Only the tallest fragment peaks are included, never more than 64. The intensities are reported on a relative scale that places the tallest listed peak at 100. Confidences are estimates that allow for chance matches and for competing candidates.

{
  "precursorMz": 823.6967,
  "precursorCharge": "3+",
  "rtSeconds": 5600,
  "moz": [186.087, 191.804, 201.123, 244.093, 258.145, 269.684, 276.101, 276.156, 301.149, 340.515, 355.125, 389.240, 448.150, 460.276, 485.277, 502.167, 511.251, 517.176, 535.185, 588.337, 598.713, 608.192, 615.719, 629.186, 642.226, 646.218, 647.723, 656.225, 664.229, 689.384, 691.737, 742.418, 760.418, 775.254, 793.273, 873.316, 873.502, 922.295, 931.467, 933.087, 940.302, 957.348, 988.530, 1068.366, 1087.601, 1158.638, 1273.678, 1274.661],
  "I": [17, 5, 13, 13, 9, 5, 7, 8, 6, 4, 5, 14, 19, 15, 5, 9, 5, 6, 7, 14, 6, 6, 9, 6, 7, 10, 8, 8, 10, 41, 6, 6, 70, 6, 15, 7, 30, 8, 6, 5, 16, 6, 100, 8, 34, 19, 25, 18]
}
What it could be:
#1 NADM[Oxidation]SEEM[Oxidation]QQDAVDIATQALEK | 0.99
Mods: oxidation on M4 and oxidation on M8 | Formula: C98H161N27O43S2 | Error: -0.0 ppm | Intensity explained: 78% | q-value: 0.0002 | Observed mass: 2468.068 Da
Labelled peaks: 186.087 -> b2, 244.093 -> internal QD, 258.145 -> y2-H2O, 276.101 -> internal M[Oxidation]Q, 276.156 -> y2, 301.149 -> internal ATQ, 389.240 -> y3, 448.150 -> b4, 460.276 -> y4, 517.176 -> b5-H2O, 535.185 -> b5, 588.337 -> y5, 646.218 -> b6-H2O, 664.229 -> b6, 689.384 -> y6, 742.418 -> y7-H2O, 760.418 -> y7, 775.254 -> b7-H2O, 793.273 -> b7, 873.502 -> y8, 922.295 -> b8-H2O, 940.302 -> b8, 988.530 -> y9, 1068.366 -> b9, 1087.601 -> y10, 1158.638 -> y11, 1273.678 -> y12

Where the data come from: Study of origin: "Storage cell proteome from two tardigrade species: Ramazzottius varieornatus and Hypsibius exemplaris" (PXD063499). The study covers Ramazzottius varieornatus and Hypsibius exemplaris. Conditions of this sample: material: storage cells; treatment: starved 48 h. The proteins underwent trypsin digestion. Instrument: Orbitrap Exploris 480 (fragmentation by HCD).